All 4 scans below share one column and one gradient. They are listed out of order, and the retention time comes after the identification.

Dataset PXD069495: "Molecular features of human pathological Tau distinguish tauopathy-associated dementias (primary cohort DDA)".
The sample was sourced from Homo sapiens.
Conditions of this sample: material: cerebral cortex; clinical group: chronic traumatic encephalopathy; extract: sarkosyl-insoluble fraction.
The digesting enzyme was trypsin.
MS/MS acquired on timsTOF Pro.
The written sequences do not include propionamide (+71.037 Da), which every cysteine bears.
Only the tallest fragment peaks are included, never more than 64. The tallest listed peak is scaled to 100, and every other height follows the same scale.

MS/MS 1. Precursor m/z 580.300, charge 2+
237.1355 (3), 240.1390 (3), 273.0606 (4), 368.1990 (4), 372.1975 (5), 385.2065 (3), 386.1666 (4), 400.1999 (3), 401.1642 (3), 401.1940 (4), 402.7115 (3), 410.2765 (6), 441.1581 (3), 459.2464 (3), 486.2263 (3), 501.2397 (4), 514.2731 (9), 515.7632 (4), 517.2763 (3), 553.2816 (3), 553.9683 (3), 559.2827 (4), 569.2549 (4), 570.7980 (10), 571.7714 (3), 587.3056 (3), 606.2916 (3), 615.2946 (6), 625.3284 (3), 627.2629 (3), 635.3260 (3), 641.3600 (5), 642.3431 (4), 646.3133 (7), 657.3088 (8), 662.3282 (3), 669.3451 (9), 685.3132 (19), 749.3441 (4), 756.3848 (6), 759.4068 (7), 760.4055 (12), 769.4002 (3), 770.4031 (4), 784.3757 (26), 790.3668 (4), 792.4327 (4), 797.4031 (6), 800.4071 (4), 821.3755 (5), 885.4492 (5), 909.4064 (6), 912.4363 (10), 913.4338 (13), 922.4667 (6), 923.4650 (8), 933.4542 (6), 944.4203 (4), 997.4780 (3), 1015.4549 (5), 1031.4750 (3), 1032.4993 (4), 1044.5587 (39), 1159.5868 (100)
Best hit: DQRPGMVQTK [98%]
Peak assignments:
| m/z | ion |
|---|---|
| 372.1975 | a3+ |
| 400.1999 | b3+ |
| 514.2731 | y9-NH3++ |
| 646.3133 | y6-NH3+ |
| 685.3132 | b6+ |
| 756.3848 | a7+ |
| 760.4055 | y7+ |
| 784.3757 | b7+ |
| 912.4363 | b8+ |
| 1044.5587 | y9+ |
| 1159.5868 | precursor+ |
tR = 3.9 min

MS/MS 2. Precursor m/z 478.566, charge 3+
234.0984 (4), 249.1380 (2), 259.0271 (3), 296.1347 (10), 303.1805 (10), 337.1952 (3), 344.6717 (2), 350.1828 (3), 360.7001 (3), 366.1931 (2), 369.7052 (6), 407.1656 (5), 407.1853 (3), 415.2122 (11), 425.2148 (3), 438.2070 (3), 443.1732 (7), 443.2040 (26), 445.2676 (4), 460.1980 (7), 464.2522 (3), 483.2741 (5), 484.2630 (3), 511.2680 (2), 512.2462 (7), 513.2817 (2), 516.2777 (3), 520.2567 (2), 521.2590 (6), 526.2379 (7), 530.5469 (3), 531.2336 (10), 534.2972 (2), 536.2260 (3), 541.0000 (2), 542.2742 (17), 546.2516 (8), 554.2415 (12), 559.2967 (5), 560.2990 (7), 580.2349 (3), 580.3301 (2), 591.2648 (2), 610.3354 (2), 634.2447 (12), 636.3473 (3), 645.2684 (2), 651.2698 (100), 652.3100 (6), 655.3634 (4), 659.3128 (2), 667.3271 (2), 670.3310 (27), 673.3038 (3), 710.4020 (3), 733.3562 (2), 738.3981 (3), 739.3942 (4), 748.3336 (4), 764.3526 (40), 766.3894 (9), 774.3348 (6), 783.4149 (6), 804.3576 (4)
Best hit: GTHFVQLCCQR [99%]
Peak assignments:
| m/z | ion |
|---|---|
| 296.1347 | b3+ |
| 303.1805 | y2+ |
| 415.2122 | a4+ |
| 443.2040 | b4+ |
| 460.1980 | y3-NH3+ |
| 542.2742 | b5+ |
| 634.2447 | y4-NH3+ |
| 651.2698 | y4+ |
| 670.3310 | b6+ |
| 764.3526 | y5+ |
| 766.3894 | b7-NH3+ |
| 783.4149 | b7+ |
tR = 29.3 min

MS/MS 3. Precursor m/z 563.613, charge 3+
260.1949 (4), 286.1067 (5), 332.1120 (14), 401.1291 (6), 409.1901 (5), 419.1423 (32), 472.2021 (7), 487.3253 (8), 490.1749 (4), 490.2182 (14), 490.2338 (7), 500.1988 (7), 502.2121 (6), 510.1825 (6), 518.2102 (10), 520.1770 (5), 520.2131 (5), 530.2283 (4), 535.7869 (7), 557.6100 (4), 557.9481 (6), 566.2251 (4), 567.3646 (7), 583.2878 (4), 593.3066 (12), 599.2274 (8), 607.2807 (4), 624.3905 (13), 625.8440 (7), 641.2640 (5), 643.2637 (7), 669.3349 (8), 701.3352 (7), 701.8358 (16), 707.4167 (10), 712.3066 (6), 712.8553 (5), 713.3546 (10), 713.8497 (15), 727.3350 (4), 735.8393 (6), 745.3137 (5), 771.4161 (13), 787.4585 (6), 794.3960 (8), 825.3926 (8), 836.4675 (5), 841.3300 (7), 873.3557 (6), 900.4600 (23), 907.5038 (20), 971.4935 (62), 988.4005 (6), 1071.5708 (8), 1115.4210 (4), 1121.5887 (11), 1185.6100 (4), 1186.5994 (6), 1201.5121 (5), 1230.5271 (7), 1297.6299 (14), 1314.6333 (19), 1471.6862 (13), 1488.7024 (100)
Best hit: TVSSEDVAEM[+15.9949]HNILK [99%]
Peak assignments:
| m/z | ion |
|---|---|
| 260.1949 | y2+ |
| 419.1423 | SSED internal |
| 487.3253 | y4+ |
| 535.7869 | y9++ |
| 557.6100 | precursor-H2O+++ |
| 557.9481 | precursor-H2O+++ M+1 |
| 593.3066 | y10++ |
| 624.3905 | y5+ |
| 669.3349 | y12-CH4SO++ |
| 701.3352 | y12++ |
| 707.4167 | y6-CH4SO+ |
| 735.8393 | y13-H2O++ |
| 771.4161 | y6+ |
| 794.3960 | y14++ |
| 836.4675 | y7-CH4SO+ |
| 900.4600 | y7+ |
| 907.5038 | y8-CH4SO+ |
| 971.4935 | y8+ |
| 1121.5887 | y10-CH4SO+ |
| 1185.6100 | y10+ |
| 1297.6299 | y11-NH3+ |
| 1314.6333 | y11+ |
| 1471.6862 | y13-NH3+ |
| 1488.7024 | y13+ |
tR = 35.2 min

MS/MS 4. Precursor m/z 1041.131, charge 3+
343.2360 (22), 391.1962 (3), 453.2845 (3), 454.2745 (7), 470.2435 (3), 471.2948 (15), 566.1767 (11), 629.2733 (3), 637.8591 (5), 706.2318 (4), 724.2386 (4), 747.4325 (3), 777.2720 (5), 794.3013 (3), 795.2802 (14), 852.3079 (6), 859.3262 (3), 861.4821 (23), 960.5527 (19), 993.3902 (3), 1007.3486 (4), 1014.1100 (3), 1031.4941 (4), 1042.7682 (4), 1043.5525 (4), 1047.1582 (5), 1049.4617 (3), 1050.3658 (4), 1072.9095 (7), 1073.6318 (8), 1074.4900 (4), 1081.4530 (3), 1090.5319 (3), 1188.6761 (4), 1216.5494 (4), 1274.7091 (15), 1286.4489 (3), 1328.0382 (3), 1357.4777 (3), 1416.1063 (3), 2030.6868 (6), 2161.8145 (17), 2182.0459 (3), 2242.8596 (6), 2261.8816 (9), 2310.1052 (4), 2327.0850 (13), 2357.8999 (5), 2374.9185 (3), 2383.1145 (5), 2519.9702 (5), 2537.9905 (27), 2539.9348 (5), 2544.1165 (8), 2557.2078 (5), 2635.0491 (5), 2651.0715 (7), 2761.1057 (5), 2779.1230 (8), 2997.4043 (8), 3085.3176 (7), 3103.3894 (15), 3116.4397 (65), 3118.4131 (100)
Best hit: SSM[+15.9949]DEGTAGSEAM[+15.9949]ATEEMSNLVNYIQPVK [98%]
Peak assignments:
| m/z | ion |
|---|---|
| 343.2360 | y3+ |
| 391.1962 | NYI internal |
| 453.2845 | y4-H2O+ |
| 471.2948 | y4+ |
| 566.1767 | b5+ |
| 637.8591 | y11++ |
| 706.2318 | b7-H2O+ |
| 724.2386 | b7+ |
| 747.4325 | y6+ |
| 777.2720 | b8-H2O+ |
| 795.2802 | b8+ |
| 852.3079 | b9+ |
| 861.4821 | y7+ |
| 960.5527 | y8+ |
| 1050.3658 | b11-H2O+ |
| 1073.6318 | y9+ |
| 1274.7091 | y11+ |
| 1286.4489 | b13+ |
| 1357.4777 | b14+ |
| 2161.8145 | b21+ |
| 2242.8596 | b22-H2O+ |
| 2327.0850 | y21+ |
| 2357.8999 | b23-NH3+ |
| 2374.9185 | b23+ |
| 2519.9702 | b24-H2O+ |
| 2537.9905 | b24+ |
| 2651.0715 | b25+ |
| 2761.1057 | b26-H2O+ |
| 2779.1230 | b26+ |
tR = 89.5 min